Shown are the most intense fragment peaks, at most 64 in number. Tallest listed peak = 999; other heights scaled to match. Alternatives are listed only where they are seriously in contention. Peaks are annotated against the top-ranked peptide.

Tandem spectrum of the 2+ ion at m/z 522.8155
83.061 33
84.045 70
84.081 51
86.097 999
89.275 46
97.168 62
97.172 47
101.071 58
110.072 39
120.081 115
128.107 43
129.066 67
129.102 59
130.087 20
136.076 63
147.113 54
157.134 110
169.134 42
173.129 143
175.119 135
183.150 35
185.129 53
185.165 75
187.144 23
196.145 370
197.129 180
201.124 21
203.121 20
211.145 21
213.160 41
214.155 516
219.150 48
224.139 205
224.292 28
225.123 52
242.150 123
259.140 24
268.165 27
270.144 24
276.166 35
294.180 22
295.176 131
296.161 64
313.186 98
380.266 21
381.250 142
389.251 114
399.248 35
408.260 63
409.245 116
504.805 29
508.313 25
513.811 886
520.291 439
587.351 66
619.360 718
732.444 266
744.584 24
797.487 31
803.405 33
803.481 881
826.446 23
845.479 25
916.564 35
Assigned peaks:
y1 175.12
y2 276.17
y3 389.25
y4 520.29
y5 619.36
y6 732.44
y7 803.48
y8 916.56
b2 242.15
b3 313.19
y2-NH3 259.14
b2-H2O 224.14
b2-NH3 225.12
b3-H2O 295.18
b3-NH3 296.16
b4-H2O 408.26
b4-NH3 409.25
b5-NH3 508.31
a1 101.07
a2 214.16
precursor-H2O(2+) 513.81
internal IA-CO 157.13
internal IA 185.13
internal IV-CO 185.17
internal IV 213.16
imm(Q-NH3) 84.05
imm(L/I) 86.10
Possible peptides: {"QIAIVMLTR": "confident"}
Modifications: none | Chemical formula: C46H85N13O12S | Calculated monoisotopic mass: 1043.6161 Da | Bonds covered: 8 of 8 | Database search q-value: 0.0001 | Source protein: Importin-9 (Ipo9, Q9VGP4) | Residues: 67-75 | Protein's organism: Drosophila melanogaster | Neutral mass: 1043.616 Da

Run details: Source organism: Drosophila melanogaster. Experimental condition: strain: S2R+; material: cells; genotype: control knockdown (lacZ dsRNA). Protein cleavage by trypsin. Instrument and fragmentation method: Q Exactive Plus, HCD.